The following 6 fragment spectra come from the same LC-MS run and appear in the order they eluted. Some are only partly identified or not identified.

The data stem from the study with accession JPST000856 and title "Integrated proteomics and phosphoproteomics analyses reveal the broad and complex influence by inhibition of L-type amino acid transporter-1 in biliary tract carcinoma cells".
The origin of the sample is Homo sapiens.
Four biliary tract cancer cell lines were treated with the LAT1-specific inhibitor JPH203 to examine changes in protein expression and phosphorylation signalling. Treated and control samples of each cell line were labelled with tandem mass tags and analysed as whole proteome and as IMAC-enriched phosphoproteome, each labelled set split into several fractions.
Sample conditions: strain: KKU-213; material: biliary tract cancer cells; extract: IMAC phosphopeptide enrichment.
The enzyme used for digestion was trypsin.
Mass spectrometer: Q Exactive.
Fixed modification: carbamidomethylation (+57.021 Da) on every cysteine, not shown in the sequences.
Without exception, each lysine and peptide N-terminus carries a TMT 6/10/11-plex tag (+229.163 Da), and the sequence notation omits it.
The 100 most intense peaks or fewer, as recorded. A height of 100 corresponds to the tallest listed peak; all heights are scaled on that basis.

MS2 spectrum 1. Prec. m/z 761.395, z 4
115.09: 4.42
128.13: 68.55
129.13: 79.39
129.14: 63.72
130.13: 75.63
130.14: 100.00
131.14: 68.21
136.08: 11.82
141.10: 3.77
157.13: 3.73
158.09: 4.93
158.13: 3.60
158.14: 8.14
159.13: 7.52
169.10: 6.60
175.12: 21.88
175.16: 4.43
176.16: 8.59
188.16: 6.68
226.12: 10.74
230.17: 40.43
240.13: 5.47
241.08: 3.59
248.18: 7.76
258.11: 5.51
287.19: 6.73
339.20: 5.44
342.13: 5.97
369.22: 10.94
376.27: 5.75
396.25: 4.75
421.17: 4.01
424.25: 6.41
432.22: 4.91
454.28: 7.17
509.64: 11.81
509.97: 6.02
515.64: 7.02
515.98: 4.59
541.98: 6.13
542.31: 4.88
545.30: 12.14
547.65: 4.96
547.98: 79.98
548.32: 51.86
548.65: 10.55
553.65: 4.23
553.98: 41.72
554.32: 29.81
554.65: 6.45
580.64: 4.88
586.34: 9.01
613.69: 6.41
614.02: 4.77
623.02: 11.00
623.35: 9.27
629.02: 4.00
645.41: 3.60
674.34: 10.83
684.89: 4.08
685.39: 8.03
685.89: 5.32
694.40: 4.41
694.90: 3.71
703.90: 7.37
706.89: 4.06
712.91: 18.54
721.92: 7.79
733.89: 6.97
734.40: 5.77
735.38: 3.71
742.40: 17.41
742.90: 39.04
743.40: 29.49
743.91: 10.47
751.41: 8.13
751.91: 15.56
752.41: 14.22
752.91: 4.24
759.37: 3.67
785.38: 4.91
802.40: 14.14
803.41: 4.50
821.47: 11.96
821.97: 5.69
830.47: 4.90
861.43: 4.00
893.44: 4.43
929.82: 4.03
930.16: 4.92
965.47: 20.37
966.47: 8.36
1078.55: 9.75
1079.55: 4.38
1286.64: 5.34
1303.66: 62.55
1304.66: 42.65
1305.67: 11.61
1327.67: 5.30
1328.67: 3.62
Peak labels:
- reporter ion, 130.14
- reporter ion, 129.13
- reporter ion, 130.13
- reporter ion, 128.13
- reporter ion, 131.14
- reporter ion, 129.14
- y10+, 1303.66
- y10+ isotope, 1304.66
- cleaved tag, 230.17
- y1+, 175.12
- y7+, 965.47
- y6+, 802.40
- y4+, 545.30
- b9-H3PO4++, 821.47
- imm Y, 136.08
- y10+ 2nd isotope, 1305.67
- y5+, 674.34
- y8+, 1078.55
- y7+ isotope, 966.47
- b5-H3PO4++, 454.28
- b1+, 287.19
- b2+, 424.25
- b9-H3PO4++ isotope, 821.97
- internal-PQL, 339.20
- y10-NH3+, 1286.64
- y1-NH3+, 158.09
- y3+, 432.22
- y6-NH3+, 785.38
- b9+++, 580.64
- a2+, 396.25
- y6+ isotope, 803.41
- y8+ isotope, 1079.55
- internal-YQE, 421.17
- internal-FKDD, 735.38
- internal-PQLYQE, 759.37
Potential peptides:
- GHKGS(ph)FKDDPQLYQEIQER - near certain, 99%
Molecular formula: C123[13C]12H212N32[15N]3O42P

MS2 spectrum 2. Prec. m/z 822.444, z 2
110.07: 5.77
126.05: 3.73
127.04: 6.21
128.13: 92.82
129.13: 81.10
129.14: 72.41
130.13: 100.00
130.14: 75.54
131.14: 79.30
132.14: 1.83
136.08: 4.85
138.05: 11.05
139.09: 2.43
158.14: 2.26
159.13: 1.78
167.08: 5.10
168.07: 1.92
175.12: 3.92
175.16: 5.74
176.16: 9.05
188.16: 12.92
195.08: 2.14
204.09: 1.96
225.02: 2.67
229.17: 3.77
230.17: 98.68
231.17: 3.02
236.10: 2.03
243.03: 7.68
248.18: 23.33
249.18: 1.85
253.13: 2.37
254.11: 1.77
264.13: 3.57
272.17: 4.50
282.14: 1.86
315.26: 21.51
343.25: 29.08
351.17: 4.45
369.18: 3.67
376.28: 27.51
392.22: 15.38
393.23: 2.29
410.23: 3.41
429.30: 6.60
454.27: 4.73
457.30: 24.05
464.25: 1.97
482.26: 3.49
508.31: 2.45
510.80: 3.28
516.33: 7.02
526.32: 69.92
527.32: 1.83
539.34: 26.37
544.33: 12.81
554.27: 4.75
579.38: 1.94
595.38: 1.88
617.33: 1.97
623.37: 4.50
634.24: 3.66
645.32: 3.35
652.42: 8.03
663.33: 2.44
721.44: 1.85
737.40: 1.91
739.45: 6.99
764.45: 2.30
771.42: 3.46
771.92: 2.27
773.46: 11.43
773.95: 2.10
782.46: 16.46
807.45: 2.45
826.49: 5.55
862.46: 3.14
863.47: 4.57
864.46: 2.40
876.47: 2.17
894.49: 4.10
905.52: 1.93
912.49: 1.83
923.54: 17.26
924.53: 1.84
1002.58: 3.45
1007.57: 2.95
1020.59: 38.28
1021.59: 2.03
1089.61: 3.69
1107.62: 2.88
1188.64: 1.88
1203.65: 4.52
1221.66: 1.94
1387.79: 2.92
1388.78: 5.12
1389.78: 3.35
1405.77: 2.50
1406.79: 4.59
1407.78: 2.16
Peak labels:
- reporter ion, 130.13
- cleaved tag, 230.17
- reporter ion, 128.13
- reporter ion, 129.13
- reporter ion, 131.14
- reporter ion, 130.14
- reporter ion, 129.14
- b3-H3PO4+, 526.32
- y7+, 1020.59
- b1+, 343.25
- y1+, 376.28
- y2+, 539.34
- b2+, 457.30
- a1+, 315.26
- y6+, 923.54
- prec-H3PO4++, 773.46
- y3+, 652.42
- y4+, 739.45
- a2+, 429.30
- y5+, 826.49
- imm Y, 136.08
- y9-H3PO4+, 1203.65
- b4-H3PO4+, 623.37
- b7-H3PO4+, 894.49
- y8-H3PO4+, 1089.61
- internal-PPSS, 369.18
- internal-PPS-H2O, 264.13
- internal-PPSSI, 482.26
- y7-H2O+, 1002.58
- internal-PPSSIY, 645.32
- y7++, 510.80
- cleaved tag isotope, 231.17
- b8-H3PO4+, 1007.57
- b6-H3PO4+, 807.45
- y7+ isotope, 1021.59
- y6-H2O+, 905.52
- internal-PPS, 282.14
- y4-H2O+, 721.44
- y6+ isotope, 924.53
- reporter ion isotope, 132.14
- b3-H3PO4+ isotope, 527.32
Potential peptides:
- LNS(ph)PPSSIYK - near certain, 99%
Molecular formula: C66[13C]8H121N14[15N]2O23P

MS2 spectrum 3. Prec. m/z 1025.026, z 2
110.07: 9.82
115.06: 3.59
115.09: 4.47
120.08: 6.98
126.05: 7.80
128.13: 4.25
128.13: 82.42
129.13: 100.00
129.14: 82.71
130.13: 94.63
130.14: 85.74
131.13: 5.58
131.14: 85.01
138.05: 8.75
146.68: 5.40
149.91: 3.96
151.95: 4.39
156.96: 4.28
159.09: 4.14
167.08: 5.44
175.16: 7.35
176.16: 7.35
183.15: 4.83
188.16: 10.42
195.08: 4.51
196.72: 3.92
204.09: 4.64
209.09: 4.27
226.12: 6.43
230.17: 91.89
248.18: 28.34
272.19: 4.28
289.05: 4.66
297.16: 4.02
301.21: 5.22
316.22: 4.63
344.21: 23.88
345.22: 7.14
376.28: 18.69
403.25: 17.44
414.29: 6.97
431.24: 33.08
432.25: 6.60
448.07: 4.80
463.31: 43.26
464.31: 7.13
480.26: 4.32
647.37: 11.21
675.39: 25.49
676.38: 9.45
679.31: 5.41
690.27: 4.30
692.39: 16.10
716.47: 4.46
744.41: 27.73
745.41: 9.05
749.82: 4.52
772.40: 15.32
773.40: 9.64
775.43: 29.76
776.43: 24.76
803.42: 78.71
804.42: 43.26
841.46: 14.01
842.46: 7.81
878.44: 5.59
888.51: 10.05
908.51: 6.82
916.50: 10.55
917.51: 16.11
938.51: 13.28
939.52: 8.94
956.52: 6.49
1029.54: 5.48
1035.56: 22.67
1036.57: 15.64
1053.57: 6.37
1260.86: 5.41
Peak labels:
- reporter ion, 129.13
- reporter ion, 130.13
- cleaved tag, 230.17
- reporter ion, 130.14
- reporter ion, 131.14
- reporter ion, 129.14
- reporter ion, 128.13
- b5+, 803.42
- y2+, 463.31
- b5+ isotope, 804.42
- b2+, 431.24
- a5+, 775.43
- y5-H3PO4+, 744.41
- y4+, 675.39
- a5+ isotope, 776.43
- b1+, 344.21
- y8-H3PO4+, 1035.56
- y1+, 376.28
- a2+, 403.25
- y8-H3PO4+ isotope, 1036.57
- y6-H3PO4+, 841.46
- y7-H3PO4+, 938.51
- b6+, 916.50
- a6+, 888.51
- y4+ isotope, 676.38
- y5-H3PO4+ isotope, 745.41
- y7-H3PO4+ isotope, 939.52
- y6-H3PO4+ isotope, 842.46
- b1+ isotope, 345.22
- y2+ isotope, 464.31
- imm F, 120.08
- b2+ isotope, 432.25
- reporter ion, 131.13
- a1+, 316.22
- reporter ion, 128.13
Potential peptides:
- NSPFQIPPPS(ph)PDSK - near certain, 99%
Molecular formula: C84[13C]8H144N19[15N]2O29P

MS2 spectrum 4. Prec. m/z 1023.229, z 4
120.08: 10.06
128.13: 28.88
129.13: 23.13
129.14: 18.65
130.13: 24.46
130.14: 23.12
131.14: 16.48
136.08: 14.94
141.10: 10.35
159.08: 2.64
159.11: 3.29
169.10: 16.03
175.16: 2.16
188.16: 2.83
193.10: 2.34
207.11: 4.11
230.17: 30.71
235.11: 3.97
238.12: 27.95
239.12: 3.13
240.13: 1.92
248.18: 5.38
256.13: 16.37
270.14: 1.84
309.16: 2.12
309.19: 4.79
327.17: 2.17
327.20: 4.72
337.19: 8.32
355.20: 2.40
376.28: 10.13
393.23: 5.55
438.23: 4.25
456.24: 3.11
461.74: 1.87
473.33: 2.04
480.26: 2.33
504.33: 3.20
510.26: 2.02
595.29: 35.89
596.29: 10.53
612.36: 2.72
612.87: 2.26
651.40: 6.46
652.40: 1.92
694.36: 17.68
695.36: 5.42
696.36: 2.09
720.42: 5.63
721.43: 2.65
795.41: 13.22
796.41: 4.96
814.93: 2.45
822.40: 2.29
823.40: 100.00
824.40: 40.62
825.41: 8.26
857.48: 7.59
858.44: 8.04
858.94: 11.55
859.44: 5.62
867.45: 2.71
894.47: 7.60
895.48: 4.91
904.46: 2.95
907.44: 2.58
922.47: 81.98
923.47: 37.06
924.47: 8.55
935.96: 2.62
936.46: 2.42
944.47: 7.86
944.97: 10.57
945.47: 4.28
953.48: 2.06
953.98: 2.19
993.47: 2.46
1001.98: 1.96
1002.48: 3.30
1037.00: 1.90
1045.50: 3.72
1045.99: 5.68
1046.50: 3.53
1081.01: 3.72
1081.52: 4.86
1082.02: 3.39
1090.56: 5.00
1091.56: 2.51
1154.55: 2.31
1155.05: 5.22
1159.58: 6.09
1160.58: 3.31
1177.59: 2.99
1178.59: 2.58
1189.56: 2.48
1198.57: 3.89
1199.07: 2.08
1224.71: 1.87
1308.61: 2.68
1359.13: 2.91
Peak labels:
- b5+, 823.40
- b6+, 922.47
- b5+ isotope, 824.40
- b6+ isotope, 923.47
- b3+, 595.29
- cleaved tag, 230.17
- reporter ion, 128.13
- internal-PAS-H2O, 238.12
- reporter ion, 130.13
- reporter ion, 129.13
- reporter ion, 130.14
- reporter ion, 129.14
- b4+, 694.36
- reporter ion, 131.14
- internal-PAS, 256.13
- internal-PA, 169.10
- imm Y, 136.08
- a5+, 795.41
- y13-H3PO4++ isotope, 858.94
- y15-H3PO4++ isotope, 944.97
- b3+ isotope, 596.29
- internal-PA-CO, 141.10
- y1+, 376.28
- imm F, 120.08
- b6+ 2nd isotope, 924.47
- b5+ 2nd isotope, 825.41
- y13-H3PO4++, 858.44
- y15-H3PO4++, 944.47
- a6+, 894.47
- y5-H3PO4+, 857.48
- y3+, 651.40
- b9-H2O+, 1159.58
- y17-H3PO4++ isotope, 1045.99
- y4-H3PO4+, 720.42
- y13-H3PO4++ 2nd isotope, 859.44
- b1+, 393.23
- b4+ isotope, 695.36
- y19-H3PO4++ isotope, 1155.05
- b8+, 1090.56
- a5+ isotope, 796.41
- a6+ isotope, 895.48
- y18-H3PO4++ isotope, 1081.52
- y15-H3PO4++ 2nd isotope, 945.47
- internal-SF-CO, 207.11
- internal-SF, 235.11
- y17-H3PO4++, 1045.50
- y18-H3PO4++, 1081.01
- y17-H3PO4++ 2nd isotope, 1046.50
- y18-H3PO4++ 2nd isotope, 1082.02
- b9-H2O+ isotope, 1160.58
- y16-H3PO4++ isotope, 1002.48
- y2+, 504.33
- internal-PAS-H2O isotope, 239.12
- internal-PASVT, 456.24
- b9+, 1177.59
- b6-H2O+, 904.46
- y8-H3PO4++, 612.36
- y4-H3PO4+ isotope, 721.43
- internal-AS, 159.08
- b9+ isotope, 1178.59
- b8+ isotope, 1091.56
- y12-H3PO4++, 814.93
- internal-VPAS, 355.20
- b2+, 480.26
- y19-H3PO4++, 1154.55
- y8-H3PO4++ isotope, 612.87
- b4+ 2nd isotope, 696.36
- y16-H3PO4++, 1001.98
- y3+ isotope, 652.40
Potential peptides:
- YSDVEVPASVTGYSFASDGDSGTCSPLRHS(ph)FQK - likely, 80%
- YSDVEVPASVTGYSFASDGDSGTCS(ph)PLRHSFQK - long shot, 15%
- YSDVEVPASVTGYSFASDGDSGT(ph)CSPLRHSFQK - long shot, 5%
Positional isomers that this scan does not fully resolve.

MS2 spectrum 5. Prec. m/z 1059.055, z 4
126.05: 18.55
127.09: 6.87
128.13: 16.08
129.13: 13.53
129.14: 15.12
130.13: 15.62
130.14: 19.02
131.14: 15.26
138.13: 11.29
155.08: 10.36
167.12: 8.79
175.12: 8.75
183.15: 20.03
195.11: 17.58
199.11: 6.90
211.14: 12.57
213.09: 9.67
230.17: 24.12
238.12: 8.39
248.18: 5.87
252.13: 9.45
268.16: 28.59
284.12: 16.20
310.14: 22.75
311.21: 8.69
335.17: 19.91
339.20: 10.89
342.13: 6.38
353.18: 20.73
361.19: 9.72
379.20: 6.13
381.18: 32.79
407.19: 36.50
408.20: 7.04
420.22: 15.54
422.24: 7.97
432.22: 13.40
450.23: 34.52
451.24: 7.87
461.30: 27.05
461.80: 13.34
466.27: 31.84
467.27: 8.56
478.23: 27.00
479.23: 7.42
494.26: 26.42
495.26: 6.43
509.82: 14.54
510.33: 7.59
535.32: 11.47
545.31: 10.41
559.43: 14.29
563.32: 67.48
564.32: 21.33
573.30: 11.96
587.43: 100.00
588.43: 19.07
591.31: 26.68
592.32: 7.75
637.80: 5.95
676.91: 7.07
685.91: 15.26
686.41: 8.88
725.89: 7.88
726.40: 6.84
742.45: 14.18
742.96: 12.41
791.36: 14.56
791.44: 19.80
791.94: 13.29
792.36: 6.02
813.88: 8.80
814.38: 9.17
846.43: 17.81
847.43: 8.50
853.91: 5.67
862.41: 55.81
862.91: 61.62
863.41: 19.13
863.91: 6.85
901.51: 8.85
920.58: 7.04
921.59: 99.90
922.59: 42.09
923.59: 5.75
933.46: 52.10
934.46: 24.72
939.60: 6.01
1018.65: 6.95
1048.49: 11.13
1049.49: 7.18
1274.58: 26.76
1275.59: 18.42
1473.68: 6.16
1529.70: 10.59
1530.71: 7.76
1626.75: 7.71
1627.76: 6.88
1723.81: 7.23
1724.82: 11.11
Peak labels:
- b1+, 587.43
- b5-H3PO4+, 921.59
- internal-PPPSAL, 563.32
- y17++ isotope, 862.91
- y17++, 862.41
- y9+, 933.46
- b5-H3PO4+ isotope, 922.59
- internal-PPPD, 407.19
- internal-PPPSA, 450.23
- internal-PPDA, 381.18
- internal-PPSAL, 466.27
- internal-PLG, 268.16
- b5-H3PO4++, 461.30
- internal-PPPDA, 478.23
- y12+, 1274.58
- internal-PPPDAL, 591.31
- internal-PPDAL, 494.26
- y9+ isotope, 934.46
- cleaved tag, 230.17
- internal-PPD, 310.14
- internal-PPPSAL isotope, 564.32
- internal-PPSA, 353.18
- internal-LP-CO, 183.15
- b11++, 791.44
- y17++ 2nd isotope, 863.41
- b1+ isotope, 588.43
- reporter ion, 130.14
- y12+ isotope, 1275.59
- y8+, 846.43
- internal-PP, 195.11
- internal-PDA, 284.12
- reporter ion, 128.13
- reporter ion, 130.13
- y4+, 420.22
- reporter ion, 131.14
- b10-H3PO4++, 685.91
- reporter ion, 129.14
- b6-H3PO4++, 509.82
- a1+, 559.43
- b11-H3PO4++, 742.45
- reporter ion, 129.13
- b5-H3PO4++ isotope, 461.80
- b11++ isotope, 791.94
- internal-LP, 211.14
- b11-H3PO4++ isotope, 742.96
- y10+, 1048.49
- y17+ isotope, 1724.82
- internal-PLGA, 339.20
- y15+, 1529.70
- internal-PG, 155.08
- internal-PD, 213.09
- internal-PPG, 252.13
- y16++ isotope, 814.38
- b10-H3PO4++ isotope, 686.41
- y16++, 813.88
- internal-PP-CO, 167.12
- y1+, 175.12
- internal-PPSAL isotope, 467.27
- y8+ isotope, 847.43
- b10-H2O++, 725.89
- internal-PPPSA isotope, 451.24
- y15+ isotope, 1530.71
- internal-PPPDAL isotope, 592.32
- y16+, 1626.75
- b6-H3PO4++ isotope, 510.33
- internal-PPPDA isotope, 479.23
- y17+, 1723.81
- y10+ isotope, 1049.49
- internal-PPPD isotope, 408.20
- b6-H3PO4+, 1018.65
- internal-PT, 199.11
- y16+ isotope, 1627.76
- internal-PG-CO, 127.09
- y17++ 3rd isotope, 863.91
- b10-H2O++ isotope, 726.40
- internal-PPDAL isotope, 495.26
- internal-PED, 342.13
- internal-PPPS, 379.20
- y12++, 637.80
- b5-H3PO4+ 2nd isotope, 923.59
Potential peptides:
- KPPGT(ph)PPPSALPLGAPPPDALPPGPTPEDSPSLETGSR - near certain, 98%
Molecular formula: C181[13C]8H301N44[15N]2O61P

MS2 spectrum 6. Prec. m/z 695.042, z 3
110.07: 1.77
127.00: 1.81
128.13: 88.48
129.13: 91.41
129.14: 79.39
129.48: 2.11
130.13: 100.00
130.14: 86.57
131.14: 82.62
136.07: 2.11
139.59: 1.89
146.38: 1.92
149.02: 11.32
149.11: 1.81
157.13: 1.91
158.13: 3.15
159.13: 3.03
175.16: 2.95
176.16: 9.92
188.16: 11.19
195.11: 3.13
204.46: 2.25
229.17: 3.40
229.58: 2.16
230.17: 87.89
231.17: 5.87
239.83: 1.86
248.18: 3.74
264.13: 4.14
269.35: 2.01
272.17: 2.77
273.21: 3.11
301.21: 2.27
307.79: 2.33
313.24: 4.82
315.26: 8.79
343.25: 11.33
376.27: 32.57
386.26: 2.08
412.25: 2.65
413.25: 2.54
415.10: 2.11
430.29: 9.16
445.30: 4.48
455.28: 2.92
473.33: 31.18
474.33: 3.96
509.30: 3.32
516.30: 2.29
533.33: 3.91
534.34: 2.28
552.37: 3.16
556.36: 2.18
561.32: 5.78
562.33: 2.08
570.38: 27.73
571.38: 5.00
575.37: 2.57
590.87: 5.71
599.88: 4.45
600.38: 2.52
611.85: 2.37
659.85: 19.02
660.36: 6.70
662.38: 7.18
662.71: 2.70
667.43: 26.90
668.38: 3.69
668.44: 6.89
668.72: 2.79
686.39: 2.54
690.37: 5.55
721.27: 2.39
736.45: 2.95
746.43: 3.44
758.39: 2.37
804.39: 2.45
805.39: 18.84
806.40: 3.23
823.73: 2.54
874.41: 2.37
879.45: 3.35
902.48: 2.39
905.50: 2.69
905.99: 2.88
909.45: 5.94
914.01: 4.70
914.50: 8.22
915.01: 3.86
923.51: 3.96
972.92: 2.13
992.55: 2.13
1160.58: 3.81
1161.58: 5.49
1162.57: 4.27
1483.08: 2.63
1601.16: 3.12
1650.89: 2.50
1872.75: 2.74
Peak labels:
- reporter ion, 130.13
- reporter ion, 129.13
- reporter ion, 128.13
- cleaved tag, 230.17
- reporter ion, 130.14
- reporter ion, 131.14
- reporter ion, 129.14
- y1+, 376.27
- y2+, 473.33
- y3+, 570.38
- y4+, 667.43
- b8-H3PO4++, 659.85
- b5+, 805.39
- b1+, 343.25
- b2+, 430.29
- a1+, 315.26
- prec-H3PO4+++, 662.38
- y4+ isotope, 668.44
- b8-H3PO4++ isotope, 660.36
- cleaved tag isotope, 231.17
- b3+, 561.32
- y7-H3PO4++, 590.87
- b4+, 690.37
- y3+ isotope, 571.38
- internal-SK, 445.30
- y2+ isotope, 474.33
- a3+, 533.33
- b5+ isotope, 806.40
- y3-H2O+, 552.37
- internal-PP, 195.11
- y5-H3PO4+, 736.45
- prec-H3PO4+++ isotope, 662.71
- b6-H2O+, 874.41
- a3+ isotope, 534.34
- b3+ isotope, 562.33
Potential peptides:
- LSMEDSKS(ph)PPPK - toss-up, 50%
- LSMEDS(ph)KSPPPK - toss-up, 50%
Positional isomers that this scan does not fully resolve.